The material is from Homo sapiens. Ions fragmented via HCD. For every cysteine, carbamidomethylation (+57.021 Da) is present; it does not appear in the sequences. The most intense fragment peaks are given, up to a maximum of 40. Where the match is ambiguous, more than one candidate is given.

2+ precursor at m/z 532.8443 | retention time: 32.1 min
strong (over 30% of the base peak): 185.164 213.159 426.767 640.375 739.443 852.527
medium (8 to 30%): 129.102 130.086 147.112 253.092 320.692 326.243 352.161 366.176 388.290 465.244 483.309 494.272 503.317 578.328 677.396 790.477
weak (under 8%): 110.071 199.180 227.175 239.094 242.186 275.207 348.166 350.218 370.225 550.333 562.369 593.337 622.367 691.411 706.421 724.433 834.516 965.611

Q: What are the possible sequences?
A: VILVHDIKK
Est. probability: 99%
Could also be: none

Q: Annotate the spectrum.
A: {"110.071": "imm(H)", "129.102": "y1-H2O", "130.086": "y1-NH3", "147.112": "y1", "185.164": "a2", "199.180": "int(IL-CO)", "213.159": "b2", "227.175": "int(IL)", "242.186": "int(IK)", "253.092": "int(HD)", "275.207": "y2", "320.692": "y5++", "326.243": "b3", "350.218": "int(LVH)", "352.161": "int(VHD)", "366.176": "int(HDI)", "370.225": "y6++", "388.290": "y3", "426.767": "y7++", "465.244": "int(LVHD)", "483.309": "y8++", "494.272": "int(HDIK)", "503.317": "y4", "562.369": "b5", "622.367": "y5-H2O", "640.375": "y5", "677.396": "b6", "739.443": "y6", "790.477": "b7", "834.516": "y7-H2O", "852.527": "y7", "965.611": "y8"}

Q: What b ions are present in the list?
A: b2, b3, b5, b6 and b7.